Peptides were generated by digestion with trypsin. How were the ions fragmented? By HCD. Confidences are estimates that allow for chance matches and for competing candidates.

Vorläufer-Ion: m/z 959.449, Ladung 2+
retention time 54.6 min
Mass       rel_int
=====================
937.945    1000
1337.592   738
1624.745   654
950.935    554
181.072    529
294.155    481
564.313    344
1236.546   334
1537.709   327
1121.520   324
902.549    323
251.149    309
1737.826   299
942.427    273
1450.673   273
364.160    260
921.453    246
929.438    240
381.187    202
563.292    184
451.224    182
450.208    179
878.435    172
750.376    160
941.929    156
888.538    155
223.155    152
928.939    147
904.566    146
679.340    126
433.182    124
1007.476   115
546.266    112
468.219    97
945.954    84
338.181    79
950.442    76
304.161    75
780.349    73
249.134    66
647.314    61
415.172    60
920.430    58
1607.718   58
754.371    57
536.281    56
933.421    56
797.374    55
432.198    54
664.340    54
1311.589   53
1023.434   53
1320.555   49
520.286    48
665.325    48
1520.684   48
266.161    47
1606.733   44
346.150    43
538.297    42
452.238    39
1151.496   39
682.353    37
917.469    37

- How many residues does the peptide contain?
  Peptide length = 16 residues.

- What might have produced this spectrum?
  [Carbamyl]-HLSSLTDNEQADIFER, 99%

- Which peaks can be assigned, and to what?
  304.161 y2 +ER
451.224 y3 +F
564.313 y4 +I
679.340 y5 +D
750.376 y6 +A
878.435 y7 +Q
1007.476 y8 +E
1121.520 y9 +N
1236.546 y10 +D
1337.592 y11 +T
1450.673 y12 +L
1537.709 y13 +S
1624.745 y14 +S
1737.826 y15 +L
181.072 b1 +[Carbamyl]-H
294.155 b2 +L
381.187 b3 +S
468.219 b4 +S
682.353 b6 +LT
797.374 b7 +D
1320.555 y11-NH3
1520.684 y13-NH3
1606.733 y14-H2O
1607.718 y14-NH3
450.208 b4-H2O
563.292 b5-H2O
664.340 b6-H2O
1023.434 b9-NH3
1151.496 b10-NH3
266.161 a2
950.442 prec-H2O++
950.935 prec-NH3++